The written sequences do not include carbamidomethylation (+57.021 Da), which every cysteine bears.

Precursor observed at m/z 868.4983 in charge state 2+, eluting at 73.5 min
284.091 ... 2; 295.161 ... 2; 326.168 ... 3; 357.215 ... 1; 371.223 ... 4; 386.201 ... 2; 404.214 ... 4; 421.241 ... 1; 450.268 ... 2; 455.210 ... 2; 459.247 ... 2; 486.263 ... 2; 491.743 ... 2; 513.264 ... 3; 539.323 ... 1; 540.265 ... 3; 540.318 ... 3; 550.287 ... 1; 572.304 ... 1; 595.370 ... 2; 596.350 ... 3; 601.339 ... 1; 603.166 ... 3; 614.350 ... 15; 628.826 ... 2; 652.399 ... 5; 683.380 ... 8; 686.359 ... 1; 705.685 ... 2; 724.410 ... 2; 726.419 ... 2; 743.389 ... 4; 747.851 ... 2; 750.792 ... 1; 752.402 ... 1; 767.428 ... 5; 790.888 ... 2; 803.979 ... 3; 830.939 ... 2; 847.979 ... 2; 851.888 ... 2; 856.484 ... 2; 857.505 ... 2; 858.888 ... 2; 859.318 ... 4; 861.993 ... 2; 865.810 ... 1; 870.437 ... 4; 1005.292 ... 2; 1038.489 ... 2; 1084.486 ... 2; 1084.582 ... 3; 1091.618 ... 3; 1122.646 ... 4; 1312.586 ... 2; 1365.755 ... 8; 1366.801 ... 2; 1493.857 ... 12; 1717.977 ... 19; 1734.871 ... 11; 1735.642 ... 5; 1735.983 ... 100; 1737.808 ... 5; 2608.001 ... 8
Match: ELKPALDLLEPIEQK (prob. 0.99)
Modified residues: none
Calculated mass: 1734.9768 Da
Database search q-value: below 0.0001
Precursor neutral mass: 1734.982 Da
Residues the ladder does not order: P4-A5, P11-I12, E13-K15
Assigned peaks:
mz,ion
1735.983,parent
614.350,y5
1493.857,y13
683.380,y12²⁺
1365.755,y12
652.399,b6
767.428,b7
1122.646,b10
371.223,b3
743.389,y6
404.214,y3
1084.582,y9
803.979,y14²⁺
596.350,y5-H2O
386.201,y3-H2O
856.484,y7
450.268,b4-H2O
539.323,b5
601.339,b11-H2O²⁺

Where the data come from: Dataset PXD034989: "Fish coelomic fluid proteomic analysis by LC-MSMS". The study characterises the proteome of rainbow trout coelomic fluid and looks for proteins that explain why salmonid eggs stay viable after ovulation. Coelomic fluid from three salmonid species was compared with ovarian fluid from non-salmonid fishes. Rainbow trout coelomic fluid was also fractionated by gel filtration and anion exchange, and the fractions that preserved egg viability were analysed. The digestion used trypsin. The experiment used timsTOF Pro as its mass spectrometer.